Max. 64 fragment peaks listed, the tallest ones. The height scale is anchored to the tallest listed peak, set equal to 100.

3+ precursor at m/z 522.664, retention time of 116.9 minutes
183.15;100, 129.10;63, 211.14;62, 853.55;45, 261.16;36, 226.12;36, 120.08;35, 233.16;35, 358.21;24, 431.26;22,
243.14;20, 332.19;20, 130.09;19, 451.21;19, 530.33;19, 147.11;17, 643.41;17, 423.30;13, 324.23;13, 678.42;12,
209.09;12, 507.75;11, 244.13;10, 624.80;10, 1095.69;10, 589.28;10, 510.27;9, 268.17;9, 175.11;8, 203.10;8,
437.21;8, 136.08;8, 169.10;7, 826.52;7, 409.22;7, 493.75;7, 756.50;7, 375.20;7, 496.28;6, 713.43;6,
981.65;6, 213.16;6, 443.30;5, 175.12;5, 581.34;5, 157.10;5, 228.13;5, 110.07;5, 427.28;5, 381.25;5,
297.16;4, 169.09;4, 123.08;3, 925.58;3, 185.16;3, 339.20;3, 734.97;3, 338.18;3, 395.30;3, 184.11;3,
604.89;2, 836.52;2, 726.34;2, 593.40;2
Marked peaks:
183.15  a2
129.10  y1-H2O
211.14  b2
853.55  y8
261.16  y2
120.08  imm F
358.21  b3
431.26  y4
243.14  y2-H2O
332.19  y3
130.09  y1-NH3
530.33  y5
147.11  y1
643.41  y6
423.30  internal-PLIV
324.23  internal-PLI
678.42  y12(2+)
244.13  y2-NH3
1095.69  y10
756.50  y7
375.20  internal-FIN
713.43  b6
981.65  y9
213.16  internal-IV
228.13  internal-IN
427.28  y8(2+)
185.16  internal-IV-CO
734.97  y13(2+)
604.89  y11(2+)
836.52  y8-NH3
593.40  internal-PLIVVA
First choice: PLFINKPLIVVANK
Conf.: 99%
Runners-up: none in contention
Molecular formula: C76H128N18O17
Cleavages seen: 13 of 13
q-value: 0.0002
From protein: GTP-binding protein 4 (Gtpbp4, Q99ME9)
Residues: 277-290
Organism: Mus musculus
Order not fixed by the main ion series: none

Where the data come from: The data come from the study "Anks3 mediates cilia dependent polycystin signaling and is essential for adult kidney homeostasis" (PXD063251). The sample was obtained from Mus musculus. Conditions of this sample: strain: Pkd1 flox/flox; Pax8rtTA; TetOCre; material: primary kidney cell culture; extract: anti-Anks3 immunoprecipitate, 75 kDa gel band. The peptides result from digestion with trypsin. The instrument used was Q Exactive Plus.